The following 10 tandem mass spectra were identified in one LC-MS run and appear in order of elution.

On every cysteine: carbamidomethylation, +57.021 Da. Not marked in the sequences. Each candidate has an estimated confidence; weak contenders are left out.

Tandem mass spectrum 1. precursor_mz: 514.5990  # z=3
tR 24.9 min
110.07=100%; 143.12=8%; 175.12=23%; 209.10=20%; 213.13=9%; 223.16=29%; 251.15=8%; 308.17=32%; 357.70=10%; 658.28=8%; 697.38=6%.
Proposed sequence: VAHIEYDPNRTAR [0.90]
Monoisotopic mass: 1540.7746 Da | Mass error: +0.3 ppm
Identified fragments:
110.07 → immonium H
143.12 → a2
175.12 → y1
209.10 → AH internal
223.16 → HI-28 internal
251.15 → HI internal
308.17 → b3
357.70 → y6^2+
697.38 → y6-17

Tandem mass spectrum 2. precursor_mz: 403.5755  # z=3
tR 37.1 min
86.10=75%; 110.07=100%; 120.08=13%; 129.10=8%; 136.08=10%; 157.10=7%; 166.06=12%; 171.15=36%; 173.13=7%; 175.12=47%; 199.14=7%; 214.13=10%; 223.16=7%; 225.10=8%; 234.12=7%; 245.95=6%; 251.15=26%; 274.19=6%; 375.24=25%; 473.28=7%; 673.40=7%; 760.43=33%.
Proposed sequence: VVIHSANITVR [0.99]
Monoisotopic mass: 1207.7037 Da | Mass error: +0.8 ppm
Identified fragments:
86.10 → immonium L/I
110.07 → immonium H
171.15 → a2
175.12 → y1
199.14 → b2
223.16 → IH-28 internal
225.10 → HS internal
251.15 → IH internal
274.19 → y2
375.24 → y3
673.40 → y6
760.43 → y7

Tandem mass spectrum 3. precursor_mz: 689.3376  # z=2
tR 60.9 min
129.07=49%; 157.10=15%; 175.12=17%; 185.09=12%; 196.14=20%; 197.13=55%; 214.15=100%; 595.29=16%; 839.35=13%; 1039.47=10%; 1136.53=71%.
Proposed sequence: QIPSIEDEYAGR [0.90]
Monoisotopic mass: 1376.6572 Da | Mass error: +2.5 ppm
Identified fragments:
129.07 → AG internal
157.10 → PS-28 internal
175.12 → y1
185.09 → PS internal
214.15 → a2
595.29 → y5
839.35 → y7
1039.47 → y9
1136.53 → y10

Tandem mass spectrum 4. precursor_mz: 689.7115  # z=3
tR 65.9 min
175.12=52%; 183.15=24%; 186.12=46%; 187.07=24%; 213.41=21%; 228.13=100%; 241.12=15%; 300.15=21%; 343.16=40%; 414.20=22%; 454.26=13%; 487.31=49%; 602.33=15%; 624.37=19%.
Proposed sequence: ADLNVPLKDAVITDDGRVR [0.90]
Monoisotopic mass: 2066.1120 Da | Mass error: +0.3 ppm
Identified fragments:
175.12 → y1
187.07 → b2
300.15 → b3
343.16 → DLN internal
414.20 → b4
487.31 → y4
602.33 → y5
624.37 → PLKDAV internal

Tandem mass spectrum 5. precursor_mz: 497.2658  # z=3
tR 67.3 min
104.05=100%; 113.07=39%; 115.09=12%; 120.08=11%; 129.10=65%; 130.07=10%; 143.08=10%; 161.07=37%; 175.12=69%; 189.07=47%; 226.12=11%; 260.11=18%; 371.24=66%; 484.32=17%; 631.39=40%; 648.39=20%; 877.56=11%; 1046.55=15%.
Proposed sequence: LGMAAGDDKFLPVR [0.90]
Monoisotopic mass: 1488.7759 Da | Mass error: -0.2 ppm
Identified fragments:
104.05 → immonium M
115.09 → AA-28 internal
120.08 → immonium F
143.08 → AA internal
161.07 → GM-28 internal
175.12 → y1
189.07 → GM internal
260.11 → GMA internal
371.24 → y3
484.32 → y4
631.39 → y5
1046.55 → y9

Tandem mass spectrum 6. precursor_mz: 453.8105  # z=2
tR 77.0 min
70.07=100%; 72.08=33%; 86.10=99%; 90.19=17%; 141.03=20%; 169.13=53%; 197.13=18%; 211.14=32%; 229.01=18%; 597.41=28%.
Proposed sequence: LPVPLIVR [0.90]
Monoisotopic mass: 905.6062 Da | Mass error: +0.2 ppm
Identified fragments:
70.07 → immonium P
72.08 → immonium V
86.10 → immonium L/I
169.13 → PV-28 internal
197.13 → PV internal
211.14 → b2
597.41 → y5

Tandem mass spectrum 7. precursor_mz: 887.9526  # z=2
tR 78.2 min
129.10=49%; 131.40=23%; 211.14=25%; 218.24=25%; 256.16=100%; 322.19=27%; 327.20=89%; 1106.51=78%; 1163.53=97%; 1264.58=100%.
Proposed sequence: AALAALTGPQTEAEEFR [0.90]
Monoisotopic mass: 1773.8897 Da | Mass error: +0.5 ppm
Identified fragments:
256.16 → b3
322.19 → y2
327.20 → b4
1106.51 → y9
1163.53 → y10
1264.58 → y11

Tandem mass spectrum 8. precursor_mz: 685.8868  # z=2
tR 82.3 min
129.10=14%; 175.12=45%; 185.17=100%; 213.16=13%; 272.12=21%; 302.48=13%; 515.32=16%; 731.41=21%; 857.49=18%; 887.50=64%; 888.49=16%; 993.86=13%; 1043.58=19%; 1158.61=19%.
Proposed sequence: LVDGVGVTDVLAGR [0.90]
Monoisotopic mass: 1369.7565 Da | Mass error: +1.8 ppm
Identified fragments:
175.12 → y1
185.17 → a2
213.16 → b2
272.12 → VDG internal
515.32 → y5
731.41 → y7
887.50 → y9
1043.58 → y11
1158.61 → y12

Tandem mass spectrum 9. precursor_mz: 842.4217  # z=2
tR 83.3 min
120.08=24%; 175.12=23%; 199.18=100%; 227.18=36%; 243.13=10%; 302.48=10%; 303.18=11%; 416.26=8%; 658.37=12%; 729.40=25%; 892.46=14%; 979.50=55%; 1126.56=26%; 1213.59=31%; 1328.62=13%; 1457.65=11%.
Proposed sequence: LLEDSFSYANQLGAR [0.99]
Monoisotopic mass: 1682.8264 Da | Mass error: +1.5 ppm
Identified fragments:
120.08 → immonium F
175.12 → y1
199.18 → a2
227.18 → b2
243.13 → LE internal
303.18 → y3
416.26 → y4
658.37 → y6
729.40 → y7
892.46 → y8
979.50 → y9
1126.56 → y10
1213.59 → y11
1328.62 → y12
1457.65 → y13

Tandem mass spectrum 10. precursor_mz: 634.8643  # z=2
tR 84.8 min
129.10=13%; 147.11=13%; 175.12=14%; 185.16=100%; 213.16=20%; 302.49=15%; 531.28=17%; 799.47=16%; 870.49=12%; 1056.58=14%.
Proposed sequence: VLADAPLSDLVR [0.90]
Monoisotopic mass: 1267.7136 Da | Mass error: +0.4 ppm
Identified fragments:
175.12 → y1
185.16 → a2
213.16 → b2
799.47 → y7
870.49 → y8
1056.58 → y10

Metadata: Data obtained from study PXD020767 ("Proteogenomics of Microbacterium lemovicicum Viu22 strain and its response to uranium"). Derived from Microbacterium sp. LEw-1055. Conditions of this sample: strain: Viu22. Digest: trypsin. For these measurements the instrument was Q Exactive HF.